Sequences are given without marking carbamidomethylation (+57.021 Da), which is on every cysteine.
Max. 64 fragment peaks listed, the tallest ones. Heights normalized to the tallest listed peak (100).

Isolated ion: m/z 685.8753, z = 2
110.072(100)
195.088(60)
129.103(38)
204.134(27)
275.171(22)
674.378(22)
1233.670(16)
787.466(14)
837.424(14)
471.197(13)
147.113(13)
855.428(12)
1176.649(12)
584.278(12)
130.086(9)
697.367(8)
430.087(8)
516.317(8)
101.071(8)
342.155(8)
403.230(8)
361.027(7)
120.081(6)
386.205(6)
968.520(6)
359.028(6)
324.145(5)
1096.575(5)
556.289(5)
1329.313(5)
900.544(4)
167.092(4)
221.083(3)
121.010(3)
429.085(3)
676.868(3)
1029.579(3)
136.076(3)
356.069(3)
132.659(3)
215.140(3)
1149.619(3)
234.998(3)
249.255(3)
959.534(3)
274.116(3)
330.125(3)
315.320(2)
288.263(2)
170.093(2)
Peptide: HGFELLGTIQAGK (very high, 99%)
Mods: none | Chemical formula: C62H99N17O18 | Precursor error: +0.5 ppm | Bonds covered: 11 of 12 | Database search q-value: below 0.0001 | Protein match: Acetyltransferase-like protein (NVIE_028850, A0A060HPV0) | Organism: Nitrososphaera viennensis | Observed mass: 1369.736 Da | Order not shown by the fragments: G7-T8
Peak labels: 101.071 is Q immonium, 110.072 is H immonium, 120.081 is F immonium, 129.103 is y1-H2O, 130.086 is y1-NH3, 147.113 is y1, 167.092 is a2, 195.088 is b2, 204.134 is y2, 215.140 is internal TI, 275.171 is y3, 324.145 is b3-H2O, 342.155 is b3, 386.205 is y4-NH3, 403.230 is y4, 471.197 is b4, 516.317 is y5, 556.289 is a5, 584.278 is b5, 674.378 is y7, 676.868 is p-H2O++, 697.367 is b6, 787.466 is y8, 837.424 is b8-H2O, 855.428 is b8, 900.544 is y9, 968.520 is b9, 1029.579 is y10, 1096.575 is b10, 1149.619 is b11-H2O, 1176.649 is y11, 1233.670 is y12

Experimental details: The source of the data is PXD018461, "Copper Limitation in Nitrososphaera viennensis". The sample is from Nitrososphaera viennensis EN76. The sample: strain: EN76; material: cells; treatment: copper limitation (TETA chelator); time: 13 days; extract: TRIzol protein extract. Cleavage enzyme: trypsin. The experiment used Q Exactive Plus as its mass spectrometer. Processing: isotope clusters collapsed and converted to charge 1; other peaks left as measured.